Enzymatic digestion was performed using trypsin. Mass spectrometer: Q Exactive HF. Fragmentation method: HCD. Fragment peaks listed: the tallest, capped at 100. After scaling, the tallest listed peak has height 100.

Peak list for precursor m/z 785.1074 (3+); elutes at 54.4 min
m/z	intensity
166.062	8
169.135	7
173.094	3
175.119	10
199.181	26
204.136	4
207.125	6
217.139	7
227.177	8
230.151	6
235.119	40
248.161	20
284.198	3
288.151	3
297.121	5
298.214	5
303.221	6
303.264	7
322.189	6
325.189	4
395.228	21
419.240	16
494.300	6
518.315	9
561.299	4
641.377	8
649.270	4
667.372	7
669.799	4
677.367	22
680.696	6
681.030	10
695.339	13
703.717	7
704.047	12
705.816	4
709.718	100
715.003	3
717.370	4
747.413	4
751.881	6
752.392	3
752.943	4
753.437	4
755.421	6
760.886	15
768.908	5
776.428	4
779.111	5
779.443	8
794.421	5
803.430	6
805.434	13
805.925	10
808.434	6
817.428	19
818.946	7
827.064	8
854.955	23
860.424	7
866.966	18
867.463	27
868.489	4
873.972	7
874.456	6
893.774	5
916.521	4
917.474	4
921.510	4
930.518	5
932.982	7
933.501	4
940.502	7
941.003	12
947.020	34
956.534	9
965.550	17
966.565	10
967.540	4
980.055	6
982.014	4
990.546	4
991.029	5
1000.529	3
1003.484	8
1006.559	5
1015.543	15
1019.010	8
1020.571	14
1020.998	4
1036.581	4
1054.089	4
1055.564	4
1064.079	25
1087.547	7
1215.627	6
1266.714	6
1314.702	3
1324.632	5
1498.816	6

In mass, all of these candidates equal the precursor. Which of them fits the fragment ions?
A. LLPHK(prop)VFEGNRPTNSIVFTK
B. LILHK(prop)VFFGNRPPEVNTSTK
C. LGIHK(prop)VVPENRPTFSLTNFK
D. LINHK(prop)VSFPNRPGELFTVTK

A, namely LLPHK(prop)VFEGNRPTNSIVFTK.

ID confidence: fairly high, 90%
Fragment assignments: 248.161 = y2, 395.228 = y3, 494.300 = y4, 1006.559 = y9, 667.372 = y12++, 805.434 = y14++, 854.955 = y15++, 947.020 = y16++, 1015.543 = y17++, 677.367 = y17+++, 1064.079 = y18++, 709.718 = y18+++, 747.413 = y19+++, 227.177 = b2, 1020.571 = b8, 873.972 = b15++, 930.518 = b16++, 980.055 = b17++, 230.151 = y2-H2O, 1055.564 = y18-NH3++, 921.510 = b16-H2O++, 199.181 = a2, 779.111 = precursor-H2O+++, 779.443 = precursor-NH3+++, 419.240 = internal PHK(prop), 518.315 = internal PHK(prop)V, 794.421 = internal PHK(prop)VFE